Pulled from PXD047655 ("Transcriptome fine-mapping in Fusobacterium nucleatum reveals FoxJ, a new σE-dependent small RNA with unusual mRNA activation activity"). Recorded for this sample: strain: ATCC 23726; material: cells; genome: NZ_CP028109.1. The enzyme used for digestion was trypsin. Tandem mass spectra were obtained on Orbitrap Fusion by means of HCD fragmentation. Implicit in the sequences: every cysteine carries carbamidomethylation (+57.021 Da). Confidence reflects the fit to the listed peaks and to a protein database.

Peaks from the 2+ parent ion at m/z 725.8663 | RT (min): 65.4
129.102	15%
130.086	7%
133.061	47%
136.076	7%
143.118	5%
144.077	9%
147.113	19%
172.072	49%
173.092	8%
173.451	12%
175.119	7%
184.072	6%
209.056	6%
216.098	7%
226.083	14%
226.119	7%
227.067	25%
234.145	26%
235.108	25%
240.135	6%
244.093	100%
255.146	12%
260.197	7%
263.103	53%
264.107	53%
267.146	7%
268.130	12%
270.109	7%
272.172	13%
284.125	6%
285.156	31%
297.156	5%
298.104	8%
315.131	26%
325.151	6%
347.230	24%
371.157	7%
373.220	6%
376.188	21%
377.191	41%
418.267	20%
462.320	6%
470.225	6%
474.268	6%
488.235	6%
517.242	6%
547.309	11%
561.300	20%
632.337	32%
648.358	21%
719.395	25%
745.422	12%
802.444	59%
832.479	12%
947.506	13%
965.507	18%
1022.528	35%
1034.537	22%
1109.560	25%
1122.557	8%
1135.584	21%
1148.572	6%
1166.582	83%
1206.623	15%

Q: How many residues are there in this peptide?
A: It contains 15 residues.

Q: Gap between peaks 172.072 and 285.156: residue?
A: gap=113.084; residue=leucine or isoleucine (L/I); residue mass=113.084

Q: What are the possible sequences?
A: {"NGLGSGYGLASTTPR": "secure, 99%"}

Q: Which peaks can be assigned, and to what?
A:
- immonium Y, 136.076
- a2, 144.077
- b2, 172.072
- y1, 175.119
- y2-NH3, 255.146
- b3-H2O, 267.146
- b3-NH3, 268.130
- y2, 272.172
- b3, 285.156
- b4-NH3, 325.151
- y3, 373.220
- y4, 474.268
- y5, 561.300
- y6, 632.337
- y7, 745.422
- y8, 802.444
- y9, 965.507
- y10, 1022.528
- y11, 1109.560
- y12-H2O, 1148.572
- y12, 1166.582
Probably mixed in: DQATSDLATEASLK/2 at m/z 725.36, with y1 147.113, b2 244.093, y2 260.197, b3 315.131, y3 347.230, y4 418.267, y5 547.309, y6 648.358, y7 719.395, y8 832.479, y9 947.506, y10 1034.537, y11 1135.584, y12 1206.623